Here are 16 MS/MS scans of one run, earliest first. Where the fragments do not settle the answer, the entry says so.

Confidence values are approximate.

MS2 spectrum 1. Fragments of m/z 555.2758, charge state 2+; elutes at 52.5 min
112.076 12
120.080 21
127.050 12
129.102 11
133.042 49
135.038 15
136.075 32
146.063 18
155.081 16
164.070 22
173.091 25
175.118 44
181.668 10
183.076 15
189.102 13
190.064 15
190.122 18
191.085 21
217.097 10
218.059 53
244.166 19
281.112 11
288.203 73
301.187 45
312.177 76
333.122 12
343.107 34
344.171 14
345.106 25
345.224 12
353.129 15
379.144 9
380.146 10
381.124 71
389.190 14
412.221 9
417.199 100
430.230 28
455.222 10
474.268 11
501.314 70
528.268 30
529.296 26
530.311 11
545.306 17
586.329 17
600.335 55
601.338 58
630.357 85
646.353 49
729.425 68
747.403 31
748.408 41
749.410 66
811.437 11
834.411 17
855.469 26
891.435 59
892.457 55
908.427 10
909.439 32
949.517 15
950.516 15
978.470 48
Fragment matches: 175.118: y1; 345.224: y3; 501.314: y5; 630.357: y6; 729.425: y7; 949.517: y9; 218.059: b2; 381.124: b3; 133.042: a1; 190.064: a2; 353.129: a3; 136.075: imm Y; 950.516: y9 isotope
Candidate peptides: {"C[Carbamidomethyl]GYVEGVAVR": "confident, 99%"}
Modified residues: carbamidomethylation on C1
Theoretical neutral mass: 1108.5335 Da
Precursor error: +3.2 ppm
Bond coverage: 7 of 9
Protein match: Aminoglycoside 2'-N-acetyltransferase (aac, P9WQG9)
Taxon: Mycobacterium tuberculosis
Probably co-isolated: MSGGMTAADLR/2 at m/z 555.26, with 288.203: y2; 333.122: b4; 474.268: y4; 545.306: y5; 646.353: y6; 834.411: y8; 891.435: y9; 978.470: y10

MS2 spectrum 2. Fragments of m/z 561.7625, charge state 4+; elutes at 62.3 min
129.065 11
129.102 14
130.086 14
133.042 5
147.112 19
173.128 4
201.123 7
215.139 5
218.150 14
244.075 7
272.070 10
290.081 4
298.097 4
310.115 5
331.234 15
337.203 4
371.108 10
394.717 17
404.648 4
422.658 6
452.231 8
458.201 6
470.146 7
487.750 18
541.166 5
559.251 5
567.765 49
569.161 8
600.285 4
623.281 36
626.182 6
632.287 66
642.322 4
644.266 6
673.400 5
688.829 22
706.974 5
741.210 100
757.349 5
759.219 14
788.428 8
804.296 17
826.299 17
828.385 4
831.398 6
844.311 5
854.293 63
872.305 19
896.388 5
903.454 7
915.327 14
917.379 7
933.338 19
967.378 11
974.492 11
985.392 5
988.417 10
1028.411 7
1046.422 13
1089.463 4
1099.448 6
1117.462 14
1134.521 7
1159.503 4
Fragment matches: 147.112: y1; 218.150: y2; 201.123: b2; 129.102: y1-18; 130.086: y1-17; 1134.521: y11-17; 567.765: y11-17(2+); 632.287: y12-17(2+); 173.128: a2
Candidate peptides: {"TVTGEEVTM[Oxidation]EELGGAHTHMAK": "possible, 45%", "TVTGEEVTMEELGGAHTHM[Oxidation]AK": "unlikely, 15%"}
Localization is not certain.
Probably co-isolated: EC[Carbamidomethyl]C[Carbamidomethyl]HGDLLEC[Carbamidomethyl]ADDRADLAK/4 at m/z 562.74, with 290.081: b2; 331.234: y3; 673.400: y6; 759.219: b6; 788.428: y7; 872.305: b7; 903.454: y8; 974.492: y9; 985.392: b8

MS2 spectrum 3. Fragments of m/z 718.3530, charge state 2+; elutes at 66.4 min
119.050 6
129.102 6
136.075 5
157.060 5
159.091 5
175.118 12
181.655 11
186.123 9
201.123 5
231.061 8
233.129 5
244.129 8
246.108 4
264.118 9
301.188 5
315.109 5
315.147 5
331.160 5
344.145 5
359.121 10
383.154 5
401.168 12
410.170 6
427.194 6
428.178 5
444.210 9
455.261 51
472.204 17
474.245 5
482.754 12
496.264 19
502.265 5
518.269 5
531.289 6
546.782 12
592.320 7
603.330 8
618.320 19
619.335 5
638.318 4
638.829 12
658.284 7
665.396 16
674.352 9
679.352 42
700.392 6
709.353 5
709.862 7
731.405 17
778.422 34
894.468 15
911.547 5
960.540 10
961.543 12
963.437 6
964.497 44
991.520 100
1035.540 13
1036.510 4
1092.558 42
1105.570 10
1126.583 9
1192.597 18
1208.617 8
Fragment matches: 301.188: y3; 455.261: y5; 592.320: y6; 679.352: y7; 778.422: y8; 964.497: y9; 482.754: y9(2+); 1035.540: y10; 518.269: y10(2+); 1092.558: y11; 546.782: y11(2+); 603.330: y12(2+); 231.061: b2; 344.145: b3; 401.168: b4; 472.204: b5; 658.284: b6; 129.102: y1-18; 474.245: y9-17(2+); 383.154: b4-18; 963.437: b9-18; 444.210: a5; 709.353: prec-18(2+); 315.147: GAW internal; 159.091: imm W
Candidate peptides: {"DDIGAWVSHPGGPK": "confident, 99%"}
Modified residues: none
Theoretical neutral mass: 1434.6892 Da
Precursor error: +1.6 ppm
Bond coverage: 9 of 13
Protein match: Methyl-branched alkylpyrone synthesis polyketide synthase-like Pks11 (pks11, P9WPF3)
Taxon: Mycobacterium tuberculosis
Probably co-isolated: SGVSNPYLSQVER/2 at m/z 718.36, with 175.118: y1; 244.129: b3; 331.160: b4; 531.289: y4; 618.320: y5; 731.405: y6; 894.468: y7; 991.520: y8; 1105.570: y9; 1192.597: y10

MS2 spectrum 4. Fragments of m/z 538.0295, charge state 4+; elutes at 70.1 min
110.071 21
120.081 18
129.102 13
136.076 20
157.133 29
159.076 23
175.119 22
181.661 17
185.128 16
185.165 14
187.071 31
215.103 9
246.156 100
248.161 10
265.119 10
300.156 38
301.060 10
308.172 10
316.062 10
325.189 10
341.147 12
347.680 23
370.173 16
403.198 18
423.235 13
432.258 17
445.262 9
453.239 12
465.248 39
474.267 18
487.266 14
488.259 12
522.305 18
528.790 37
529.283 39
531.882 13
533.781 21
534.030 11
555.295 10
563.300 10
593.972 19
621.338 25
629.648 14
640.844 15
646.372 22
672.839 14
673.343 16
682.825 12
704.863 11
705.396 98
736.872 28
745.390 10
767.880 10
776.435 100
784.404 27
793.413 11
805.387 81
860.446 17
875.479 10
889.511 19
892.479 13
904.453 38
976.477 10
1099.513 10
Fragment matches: 175.119: y1; 246.156: y2; 555.295: y5; 672.839: y11(2+); 736.872: y12(2+); 593.972: y15(3+); 347.680: y6-17(2+); 640.844: y11-64(2+); 423.235: b5-18; 522.305: b6-18; 533.781: prec-17(4+); 308.172: AVH internal; 110.071: imm H; 120.081: imm F; 534.030: prec-17(4+) isotope; 673.343: y11(2+) isotope
Candidate peptides: {"QGAIAVHQFEIM[Oxidation]PRPPDAR": "probable, 90%"}
Modified residues: oxidation on M12
Theoretical neutral mass: 2148.0898 Da
Precursor error: -0.4 ppm
Bond coverage: 6 of 18
Protein match: Glutamate synthase [NADPH] small chain (gltD, P9WN19)
Taxon: Mycobacterium tuberculosis

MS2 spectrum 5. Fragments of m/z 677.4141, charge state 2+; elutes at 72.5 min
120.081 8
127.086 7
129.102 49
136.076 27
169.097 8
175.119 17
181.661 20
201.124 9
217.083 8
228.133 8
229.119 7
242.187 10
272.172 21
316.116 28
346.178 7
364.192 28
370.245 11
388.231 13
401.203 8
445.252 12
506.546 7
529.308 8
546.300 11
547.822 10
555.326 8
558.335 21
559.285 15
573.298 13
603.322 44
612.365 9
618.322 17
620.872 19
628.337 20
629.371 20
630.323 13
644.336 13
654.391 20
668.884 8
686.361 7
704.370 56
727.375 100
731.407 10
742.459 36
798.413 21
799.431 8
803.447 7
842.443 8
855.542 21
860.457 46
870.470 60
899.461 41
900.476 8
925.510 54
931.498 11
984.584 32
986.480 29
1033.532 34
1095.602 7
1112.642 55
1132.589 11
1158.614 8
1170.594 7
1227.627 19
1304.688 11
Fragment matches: 175.119: y1; 388.231: y4; 558.335: y6; 629.371: y7; 742.459: y8; 855.542: y9; 984.584: y10; 1112.642: y11; 620.872: y12(2+); 242.187: b2; 370.245: b3; 547.822: y11-18(2+); 228.133: GIG internal
Candidate peptides: {"IKQEILAGIGGVR": "confident, 99%"}
Modified residues: none
Theoretical neutral mass: 1352.8140 Da
Precursor error: -0.2 ppm
Bond coverage: 9 of 12
Protein match: Glycogen phosphorylase (glgP, P9WMW1)
Taxon: Mycobacterium tuberculosis
Probably co-isolated: VRDIAVTDYVTAPAGTEPR/3 at m/z 677.69, with 272.172: y2; 555.326: b5; 559.285: y5; 630.323: y6; 654.391: b6; 727.375: y7; 798.413: y8; 870.470: b8; 899.461: y9; 1033.532: b9; 1304.688: b12

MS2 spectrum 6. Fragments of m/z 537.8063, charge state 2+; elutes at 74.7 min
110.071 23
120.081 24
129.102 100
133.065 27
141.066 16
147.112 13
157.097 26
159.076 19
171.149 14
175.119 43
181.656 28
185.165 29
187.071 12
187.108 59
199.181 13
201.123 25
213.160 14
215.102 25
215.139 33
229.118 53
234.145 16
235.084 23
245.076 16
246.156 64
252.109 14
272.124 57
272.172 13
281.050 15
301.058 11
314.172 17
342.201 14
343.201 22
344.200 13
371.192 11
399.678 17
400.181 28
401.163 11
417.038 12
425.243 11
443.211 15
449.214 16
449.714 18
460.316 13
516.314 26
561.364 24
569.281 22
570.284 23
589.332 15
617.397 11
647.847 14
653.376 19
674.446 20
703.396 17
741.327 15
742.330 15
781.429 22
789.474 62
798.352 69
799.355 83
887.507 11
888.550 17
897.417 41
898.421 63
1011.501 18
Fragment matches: 147.112: y1; 234.145: y2; 460.316: y4; 561.364: y5; 674.446: y6; 789.474: y7; 888.550: y8; 187.071: b2; 401.163: b4; 129.102: y1-18; 159.076: a2
Candidate peptides: {"ADVDITLISK": "probable, 90%"}
Modified residues: none
Theoretical neutral mass: 1073.5968 Da
Precursor error: +1.1 ppm
Bond coverage: 7 of 9
Protein match: Type II NADH:quinone oxidoreductase NdhA (ndhA, P95200)
Taxon: Mycobacterium tuberculosis
Probably co-isolated: GVDVVEIVGGDAHDAR/3 at m/z 536.94, with 157.097: b2; 175.119: y1; 246.156: y2; 272.124: b3; 371.192: b4; 569.281: y5; 741.327: y7; 798.352: y8; 897.417: y9

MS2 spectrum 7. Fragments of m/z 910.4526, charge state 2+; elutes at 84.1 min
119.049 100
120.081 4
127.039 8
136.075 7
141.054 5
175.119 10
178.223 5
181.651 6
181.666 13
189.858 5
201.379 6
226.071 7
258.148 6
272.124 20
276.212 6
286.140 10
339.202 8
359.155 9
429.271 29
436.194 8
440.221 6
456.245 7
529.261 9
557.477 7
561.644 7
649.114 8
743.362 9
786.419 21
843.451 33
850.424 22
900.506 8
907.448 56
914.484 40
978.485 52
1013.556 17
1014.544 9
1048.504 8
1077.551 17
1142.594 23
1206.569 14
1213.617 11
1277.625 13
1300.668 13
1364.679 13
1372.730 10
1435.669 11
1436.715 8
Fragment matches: 175.119: y1; 436.194: y3; 850.424: y7; 907.448: y8; 978.485: y9; 1077.551: y10; 1277.625: y12; 1364.679: y13; 272.124: b3; 456.245: b5; 743.362: b8; 843.451: y8-64; 914.484: y9-64; 1013.556: y10-64; 1142.594: y11-64; 1300.668: y13-64; 286.140: DGI internal; 359.155: ASAE internal; 120.081: imm F
Candidate peptides: {"VDGIASAEVAGPGFINM[Oxidation]R": "confident, 99%"}
Modified residues: oxidation on M17
Theoretical neutral mass: 1818.8934 Da
Precursor error: -1.5 ppm
Bond coverage: 9 of 17
Protein match: Arginine--tRNA ligase (argS, P9WFW5)
Taxon: Mycobacterium tuberculosis

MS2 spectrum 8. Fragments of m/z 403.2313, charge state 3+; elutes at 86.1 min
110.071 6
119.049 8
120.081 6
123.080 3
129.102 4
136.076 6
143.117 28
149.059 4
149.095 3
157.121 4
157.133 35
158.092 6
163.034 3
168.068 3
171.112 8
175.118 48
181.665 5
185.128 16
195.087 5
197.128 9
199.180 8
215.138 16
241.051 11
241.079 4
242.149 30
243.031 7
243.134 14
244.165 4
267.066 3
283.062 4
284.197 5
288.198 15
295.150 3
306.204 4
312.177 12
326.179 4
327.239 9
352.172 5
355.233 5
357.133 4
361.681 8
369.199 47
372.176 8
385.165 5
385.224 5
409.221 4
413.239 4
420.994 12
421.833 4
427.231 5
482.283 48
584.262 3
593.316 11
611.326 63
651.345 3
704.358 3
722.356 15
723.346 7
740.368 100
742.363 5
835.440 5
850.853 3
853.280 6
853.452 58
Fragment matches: 175.118: y1; 312.177: y2; 369.199: y3; 482.283: y4; 611.326: y5; 740.368: y6; 853.452: y7; 427.231: y7(2+); 185.128: b2; 242.149: b3; 355.233: b4; 158.092: y1-17; 295.150: y2-17; 352.172: y3-17; 593.316: y5-18; 722.356: y6-18; 723.346: y6-17; 361.681: y6-18(2+); 835.440: y7-18; 157.133: a2; 327.239: a4; 143.117: GL-28 internal; 171.112: GL internal; 195.087: GH internal; 215.138: LE-28 internal; 243.134: LE internal; 284.197: GLL internal; 372.176: LEE internal; 413.239: GLLE internal; 110.071: imm H
Candidate peptides: {"LAGLLEELGHR": "confident, 99%"}
Modified residues: none
Theoretical neutral mass: 1206.6721 Da
Precursor error: -0.0 ppm
Bond coverage: 9 of 10
Protein match: Putative amidase AmiC (amiC, P9WQ95)
Taxon: Mycobacterium tuberculosis

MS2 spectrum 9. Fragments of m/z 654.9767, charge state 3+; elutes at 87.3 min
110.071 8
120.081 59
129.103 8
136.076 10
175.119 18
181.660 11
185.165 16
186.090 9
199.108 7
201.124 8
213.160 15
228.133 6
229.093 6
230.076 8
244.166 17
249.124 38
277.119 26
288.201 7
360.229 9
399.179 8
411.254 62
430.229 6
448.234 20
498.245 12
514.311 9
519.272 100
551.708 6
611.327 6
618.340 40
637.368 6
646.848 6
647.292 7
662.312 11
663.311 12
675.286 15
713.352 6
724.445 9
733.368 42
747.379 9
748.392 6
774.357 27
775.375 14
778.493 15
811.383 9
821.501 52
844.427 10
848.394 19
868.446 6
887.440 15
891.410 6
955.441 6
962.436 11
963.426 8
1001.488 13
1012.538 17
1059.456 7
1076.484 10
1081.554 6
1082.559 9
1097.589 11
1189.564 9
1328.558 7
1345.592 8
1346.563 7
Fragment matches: 175.119: y1; 288.201: y2; 448.234: y3; 519.272: y4; 618.340: y5; 733.368: y6; 848.394: y7; 962.436: y8; 1076.484: y9; 1189.564: y10; 713.352: y12(2+); 277.119: b2; 675.286: b5; 774.357: b6; 887.440: b7; 1001.488: b8; 1345.592: b11; 1059.456: y9-17; 1328.558: b11-17; 249.124: a2; 647.292: a5; 185.165: VI-28 internal; 213.160: VI internal; 228.133: IN internal; 229.093: NN internal; 230.076: ND internal; 399.179: FNH internal; 498.245: FNHV internal; 110.071: imm H; 120.081: imm F
Candidate peptides: {"FEFNHVINNDDVAC[Carbamidomethyl]LR": "confident, 99%"}
Modified residues: carbamidomethylation on C14
Theoretical neutral mass: 1961.9054 Da
Precursor error: +1.5 ppm
Bond coverage: 13 of 15
Protein match: Conserved protein (Rv3218, O05848)
Taxon: Mycobacterium tuberculosis

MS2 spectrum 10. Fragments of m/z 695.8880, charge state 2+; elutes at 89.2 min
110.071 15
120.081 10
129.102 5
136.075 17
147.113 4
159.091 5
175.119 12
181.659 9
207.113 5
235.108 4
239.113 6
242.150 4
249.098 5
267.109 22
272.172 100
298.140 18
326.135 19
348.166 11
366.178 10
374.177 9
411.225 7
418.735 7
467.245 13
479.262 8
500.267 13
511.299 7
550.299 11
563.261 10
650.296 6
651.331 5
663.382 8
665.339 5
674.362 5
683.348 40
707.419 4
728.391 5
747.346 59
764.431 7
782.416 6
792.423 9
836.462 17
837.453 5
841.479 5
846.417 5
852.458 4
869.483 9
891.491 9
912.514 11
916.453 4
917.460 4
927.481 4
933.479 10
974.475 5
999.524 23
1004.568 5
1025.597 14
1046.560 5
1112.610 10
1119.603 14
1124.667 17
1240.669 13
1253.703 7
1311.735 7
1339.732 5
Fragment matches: 175.119: y1; 272.172: y2; 728.391: y6; 841.479: y7; 912.514: y8; 1025.597: y9; 1124.667: y10; 1253.703: y11; 267.109: b2; 366.178: b3; 479.262: b4; 550.299: b5; 663.382: b6; 792.423: b7; 891.491: b8; 1004.568: b9; 1119.603: b10; 249.098: b2-18; 348.166: b3-18; 239.113: a2; 764.431: a7; 110.071: imm H
Candidate peptides: {"HEVLAIEVLDPR": "confident, 99%"}
Modified residues: none
Theoretical neutral mass: 1389.7616 Da
Precursor error: -0.1 ppm
Bond coverage: 11 of 11
Protein match: Uncharacterized protein Rv1480 (Rv1480, P9WLX5)
Taxon: Mycobacterium tuberculosis

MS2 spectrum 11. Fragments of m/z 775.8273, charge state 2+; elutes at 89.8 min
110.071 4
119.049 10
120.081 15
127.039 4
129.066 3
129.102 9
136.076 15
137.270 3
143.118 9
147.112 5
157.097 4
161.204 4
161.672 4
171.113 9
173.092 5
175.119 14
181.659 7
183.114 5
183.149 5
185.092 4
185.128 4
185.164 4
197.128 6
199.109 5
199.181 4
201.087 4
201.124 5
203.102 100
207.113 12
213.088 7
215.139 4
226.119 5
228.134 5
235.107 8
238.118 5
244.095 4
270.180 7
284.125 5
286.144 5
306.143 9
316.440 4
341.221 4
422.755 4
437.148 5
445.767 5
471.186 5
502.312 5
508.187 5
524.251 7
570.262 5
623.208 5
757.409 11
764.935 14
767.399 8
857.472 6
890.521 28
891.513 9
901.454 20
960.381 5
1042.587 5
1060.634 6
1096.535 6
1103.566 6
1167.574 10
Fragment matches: 203.102: y2; 235.107: b2; 306.143: b3; 524.251: b5; 960.381: b8; 185.092: y2-18; 286.144: y3-18; 207.113: a2; 437.148: FC[Carbamidomethyl]E internal; 508.187: AFC[Carbamidomethyl]E internal; 120.081: imm F; 136.076: imm Y
Candidate peptides: {"AYAAFC[Carbamidomethyl]EFADTTPS": "probable, 90%"}
Modified residues: carbamidomethylation on C6
Theoretical neutral mass: 1549.6395 Da
Precursor error: +0.3 ppm
Bond coverage: 5 of 13
Protein match: Conserved protein (Rv1767, O06800)
Taxon: Mycobacterium tuberculosis

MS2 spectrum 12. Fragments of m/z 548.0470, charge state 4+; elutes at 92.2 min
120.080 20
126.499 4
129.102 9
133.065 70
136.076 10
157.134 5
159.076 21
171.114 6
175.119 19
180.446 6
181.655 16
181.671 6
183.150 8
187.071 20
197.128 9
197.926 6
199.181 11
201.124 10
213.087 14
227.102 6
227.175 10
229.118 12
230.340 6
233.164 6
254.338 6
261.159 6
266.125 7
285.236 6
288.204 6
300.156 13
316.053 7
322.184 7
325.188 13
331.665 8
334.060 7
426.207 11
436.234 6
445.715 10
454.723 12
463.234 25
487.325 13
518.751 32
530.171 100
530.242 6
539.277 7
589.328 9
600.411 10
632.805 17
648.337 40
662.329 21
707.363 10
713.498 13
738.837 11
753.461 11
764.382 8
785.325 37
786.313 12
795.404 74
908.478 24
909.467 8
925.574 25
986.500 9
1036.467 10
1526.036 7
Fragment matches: 487.325: y5; 600.411: y6; 713.498: y7; 925.574: y9; 707.363: b6; 764.382: b7; 426.207: b8(2+); 454.723: b9(2+); 518.751: b10(2+); 632.805: b12(2+); 738.837: b14(2+); 129.102: y1-18; 445.715: b9-18(2+)
Candidate peptides: {"DRHANLGSGQIDPDLLVAAVK": "probable, 90%"}
Modified residues: none
Theoretical neutral mass: 2188.1600 Da
Precursor error: -0.5 ppm
Bond coverage: 9 of 20
Protein match: Probable endonuclease 4 (end, P9WQ13)
Taxon: Mycobacterium tuberculosis

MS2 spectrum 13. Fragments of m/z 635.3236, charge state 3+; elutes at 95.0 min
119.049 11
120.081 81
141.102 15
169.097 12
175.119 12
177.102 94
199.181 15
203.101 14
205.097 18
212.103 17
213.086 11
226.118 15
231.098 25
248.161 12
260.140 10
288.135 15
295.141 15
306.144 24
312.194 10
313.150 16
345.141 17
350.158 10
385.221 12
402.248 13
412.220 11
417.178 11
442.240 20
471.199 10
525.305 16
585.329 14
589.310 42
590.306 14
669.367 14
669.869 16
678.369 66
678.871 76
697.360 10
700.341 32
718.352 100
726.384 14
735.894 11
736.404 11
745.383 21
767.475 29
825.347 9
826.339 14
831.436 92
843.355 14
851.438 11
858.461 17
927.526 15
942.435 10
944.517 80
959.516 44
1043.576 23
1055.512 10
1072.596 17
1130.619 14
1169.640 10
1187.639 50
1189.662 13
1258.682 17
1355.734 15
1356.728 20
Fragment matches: 248.161: y2; 385.221: y3; 442.240: y4; 589.310: y5; 718.352: y6; 831.436: y7; 944.517: y8; 1043.576: y9; 1130.619: y10; 1187.639: y11; 1258.682: y12; 1355.734: y13; 678.369: y13(2+); 205.097: b2; 306.144: b3; 700.341: y6-18; 1169.640: y11-18; 669.367: y13-18(2+); 726.384: y14-18(2+); 288.135: b3-18; 417.178: b4-18; 843.355: b9-18; 942.435: b10-18; 1055.512: b11-18; 177.102: a2; 141.102: PA-28 internal; 169.097: PA internal; 203.101: TE-28 internal; 212.103: NP internal; 213.086: TE-18 internal; 226.118: PAG internal; 231.098: TE internal; 313.150: PAGS internal; 345.141: TEN internal; 412.220: PAGSV internal; 471.199: EFGH internal; 525.305: PAGSVL internal; 120.081: imm F; 669.869: y13-18(2+) isotope; 678.871: y13(2+) isotope; 1356.728: y13 isotope
Candidate peptides: {"GFTENPAGSVLIEFGHTK": "confident, 99%"}
Modified residues: none
Theoretical neutral mass: 1902.9476 Da
Precursor error: +0.7 ppm
Bond coverage: 14 of 17
Protein match: Ribonuclease PH (rph, P9WGZ7)
Taxon: Mycobacterium tuberculosis

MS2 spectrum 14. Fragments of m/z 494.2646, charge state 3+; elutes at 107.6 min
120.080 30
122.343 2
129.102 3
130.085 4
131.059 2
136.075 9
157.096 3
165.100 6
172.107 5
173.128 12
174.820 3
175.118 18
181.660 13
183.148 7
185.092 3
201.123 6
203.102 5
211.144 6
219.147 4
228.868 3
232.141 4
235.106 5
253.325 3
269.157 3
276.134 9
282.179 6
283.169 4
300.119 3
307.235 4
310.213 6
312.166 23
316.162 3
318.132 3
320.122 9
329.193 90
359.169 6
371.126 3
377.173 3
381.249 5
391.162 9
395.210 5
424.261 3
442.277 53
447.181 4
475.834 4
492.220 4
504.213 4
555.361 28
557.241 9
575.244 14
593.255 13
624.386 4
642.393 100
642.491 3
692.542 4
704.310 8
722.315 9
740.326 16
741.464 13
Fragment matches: 175.118: y1; 232.141: y2; 329.193: y3; 165.100: y3(2+); 442.277: y4; 555.361: y5; 642.393: y6; 741.464: y7; 203.102: b2; 318.132: b3; 593.255: b6; 740.326: b7; 312.166: y3-17; 624.386: y6-18; 185.092: b2-18; 300.119: b3-18; 504.213: b5-18; 575.244: b6-18; 722.315: b7-18; 173.128: SL-28 internal; 183.148: LP-28 internal; 201.123: SL internal; 211.144: LP internal; 276.134: FGA internal; 320.122: DFG internal; 381.249: LLPG internal; 391.162: DFGA internal; 120.080: imm F
Candidate peptides: {"TTDFGAFVSLLPGR": "confident, 99%"}
Modified residues: none
Theoretical neutral mass: 1479.7722 Da
Precursor error: -0.1 ppm
Bond coverage: 10 of 13
Protein match: Polyribonucleotide nucleotidyltransferase (pnp, P9WI57)
Taxon: Mycobacterium tuberculosis

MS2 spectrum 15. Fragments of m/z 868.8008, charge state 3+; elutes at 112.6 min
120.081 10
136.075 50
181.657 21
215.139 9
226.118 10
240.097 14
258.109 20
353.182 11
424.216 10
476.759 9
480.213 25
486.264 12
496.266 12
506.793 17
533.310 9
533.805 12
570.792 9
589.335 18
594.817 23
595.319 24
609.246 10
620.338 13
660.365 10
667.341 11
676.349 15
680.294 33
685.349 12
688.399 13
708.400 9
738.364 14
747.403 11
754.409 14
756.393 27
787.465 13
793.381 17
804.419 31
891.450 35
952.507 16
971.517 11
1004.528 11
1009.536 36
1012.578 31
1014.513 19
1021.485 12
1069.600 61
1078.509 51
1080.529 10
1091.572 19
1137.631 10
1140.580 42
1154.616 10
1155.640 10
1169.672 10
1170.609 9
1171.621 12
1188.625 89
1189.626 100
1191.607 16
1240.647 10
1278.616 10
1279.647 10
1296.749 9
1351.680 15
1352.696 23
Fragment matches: 660.365: y6; 747.403: y7; 804.419: y8; 891.450: y9; 1004.528: y10; 1091.572: y11; 1188.625: y12; 594.817: y12(2+); 1351.680: y13; 676.349: y13(2+); 215.139: b2; 1170.609: y12-18; 667.341: y13-18(2+); 952.507: b9-18; 1137.631: b11-17; 136.075: imm Y; 595.319: y12(2+) isotope; 1171.621: y12-18 isotope; 1189.626: y12 isotope
Candidate peptides: {"ITVNELAQTLAVYPSLSGSITEAAR": "probable, 90%"}
Modified residues: none
Theoretical neutral mass: 2603.3806 Da
Precursor error: -0.0 ppm
Bond coverage: 9 of 24
Protein match: NAD(P)H dehydrogenase (quinone) (lpdA, P9WHH7)
Taxon: Mycobacterium tuberculosis
Probably co-isolated: EQIAATAAISAGDQSIGDLIAEAM[Oxidation]DK/3 at m/z 869.09, with 258.109: b2; 480.213: y4; 680.294: y6; 685.349: b7; 756.393: b8; 793.381: y7; 1021.485: y9; 1078.509: y10; 1278.616: y12

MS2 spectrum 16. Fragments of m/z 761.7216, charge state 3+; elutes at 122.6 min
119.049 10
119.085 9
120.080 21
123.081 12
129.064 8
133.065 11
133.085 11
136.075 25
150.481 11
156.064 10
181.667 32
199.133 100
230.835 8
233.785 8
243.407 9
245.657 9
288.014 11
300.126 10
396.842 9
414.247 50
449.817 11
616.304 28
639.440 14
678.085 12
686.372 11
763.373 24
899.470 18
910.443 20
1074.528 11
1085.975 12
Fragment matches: 414.247: y4; 616.304: y6; 763.373: y7; 910.443: y8; 129.064: b2; 899.470: b10; 120.080: imm F; 136.075: imm Y
Candidate peptides: {"AGAVGLVMAEPLTYFFSDPAAR": "probable, 90%"}
Modified residues: none
Theoretical neutral mass: 2282.1405 Da
Precursor error: +1.1 ppm
Bond coverage: 6 of 21
Protein match: HTH-type transcriptional regulator Rv3575c (Rv3575c, P96857)
Taxon: Mycobacterium tuberculosis

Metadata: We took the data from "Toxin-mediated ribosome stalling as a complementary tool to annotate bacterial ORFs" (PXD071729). The sample analysed here came from Mycobacterium tuberculosis H37Rv. The protein sample was treated with trypsin for digestion. Acquisition instrument: Orbitrap Eclipse.